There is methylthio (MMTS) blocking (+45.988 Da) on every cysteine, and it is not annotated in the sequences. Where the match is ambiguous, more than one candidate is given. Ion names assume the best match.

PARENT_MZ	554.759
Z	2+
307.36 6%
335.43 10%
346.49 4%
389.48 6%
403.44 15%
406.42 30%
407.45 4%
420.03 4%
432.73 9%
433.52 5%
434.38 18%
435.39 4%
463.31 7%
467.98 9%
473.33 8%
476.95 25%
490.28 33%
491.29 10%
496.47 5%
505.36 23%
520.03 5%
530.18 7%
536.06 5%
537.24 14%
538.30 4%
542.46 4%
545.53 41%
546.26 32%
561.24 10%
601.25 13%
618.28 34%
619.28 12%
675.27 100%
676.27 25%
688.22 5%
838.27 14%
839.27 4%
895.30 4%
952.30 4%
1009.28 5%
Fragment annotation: 490.28: y5, 561.24: y6, 618.28: y7, 675.27: y8, 838.27: y9, 895.30: y10, 952.30: y11, 476.95: y11 2+, 505.36: y12 2+, 434.38: b5, 530.18: b7-H2O, 688.22: b9-H2O, 463.31: a6, 601.25: b8-H2O or y7-NH3, 545.53: precursor-H2O 2+, 435.39: b5 isotope, 676.27: y8 isotope, 839.27: y9 isotope
Peptide candidates:
1. VGGGYGGASGGNR (confidence 0.99)
PTMs: none | Matched intensity: 64% | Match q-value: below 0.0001 | Species: Bemisia tabaci | Neutral mass: 1107.503 Da

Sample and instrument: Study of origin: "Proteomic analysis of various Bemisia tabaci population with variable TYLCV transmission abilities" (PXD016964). Sample source (organism): Bemisia tabaci. The protease here was trypsin. Spectra from LTQ Orbitrap Velos. Fragment tolerance: 0.5 m/z.